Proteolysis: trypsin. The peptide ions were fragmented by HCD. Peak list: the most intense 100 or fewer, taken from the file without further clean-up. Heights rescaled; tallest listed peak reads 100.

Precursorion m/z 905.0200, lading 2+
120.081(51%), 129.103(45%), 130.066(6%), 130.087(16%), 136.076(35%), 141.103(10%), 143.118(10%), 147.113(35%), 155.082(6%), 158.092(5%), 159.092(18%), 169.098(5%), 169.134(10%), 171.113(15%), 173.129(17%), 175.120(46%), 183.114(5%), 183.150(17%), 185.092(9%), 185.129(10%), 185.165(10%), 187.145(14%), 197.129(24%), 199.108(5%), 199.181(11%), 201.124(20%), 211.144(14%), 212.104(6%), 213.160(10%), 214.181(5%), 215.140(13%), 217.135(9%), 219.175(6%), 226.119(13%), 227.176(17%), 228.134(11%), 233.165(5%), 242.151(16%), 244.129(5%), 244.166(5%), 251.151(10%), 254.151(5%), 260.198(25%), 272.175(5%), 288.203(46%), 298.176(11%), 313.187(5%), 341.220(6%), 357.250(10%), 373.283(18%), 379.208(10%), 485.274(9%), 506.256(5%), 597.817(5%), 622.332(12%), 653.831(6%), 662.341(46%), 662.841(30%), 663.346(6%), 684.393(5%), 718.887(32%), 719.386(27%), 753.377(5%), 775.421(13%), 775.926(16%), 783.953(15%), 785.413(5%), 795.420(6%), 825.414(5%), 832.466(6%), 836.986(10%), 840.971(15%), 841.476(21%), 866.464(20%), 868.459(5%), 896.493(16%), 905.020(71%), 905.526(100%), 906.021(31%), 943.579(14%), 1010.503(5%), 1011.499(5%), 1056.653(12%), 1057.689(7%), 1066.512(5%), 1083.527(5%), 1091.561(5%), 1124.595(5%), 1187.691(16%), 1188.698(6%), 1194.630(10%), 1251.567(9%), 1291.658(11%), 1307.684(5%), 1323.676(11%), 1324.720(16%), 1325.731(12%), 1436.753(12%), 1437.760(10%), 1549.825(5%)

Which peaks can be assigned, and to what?
precursor(2+)+i 905.526, precursor(2+) 905.020, b13(2+) 662.341, y1-18 129.103, y1 147.113, b14(2+) 718.887, precursor(2+)+2i 906.021, b13(2+)+i 662.841, b14(2+)+i 719.386, y2 260.198, y16(2+)+i 841.476, b8 866.464, y3 373.283, b15(2+)+i 775.926, y11 1187.691, precursor-17(2+) 896.493, y1-17 130.087, internal-GAL 242.151, y16(2+) 840.971, y9 943.579, b15(2+) 775.421, b2-18 226.119, b14 1436.753, b6 622.332, y10 1056.653, b13 1323.676, b12 1194.630, b14+i 1437.760, internal-GALH 379.208, b5 485.274, y16-17(2+) 832.466, b13-17(2+) 653.831, b13(2+)+2i 663.346, y11+i 1188.698, b2 244.129, b10+i 1011.499, b10 1010.503, b15 1549.825, b7 753.377, b12(2+) 597.817

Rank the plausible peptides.
KDGALHMIGSLAEILLK
P(correct): 99%

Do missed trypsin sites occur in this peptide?
Yes, 1; the enzyme did not cut after K1.

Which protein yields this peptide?
Importin-7 (IPO7, O95373), residues 429 to 445.

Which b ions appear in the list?
b2, b5, b6, b7, b8, b10, b12, b13, b14 and b15.

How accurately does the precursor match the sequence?
Using the theoretical m/z of 905.0188, one obtains an error of +1.4 ppm.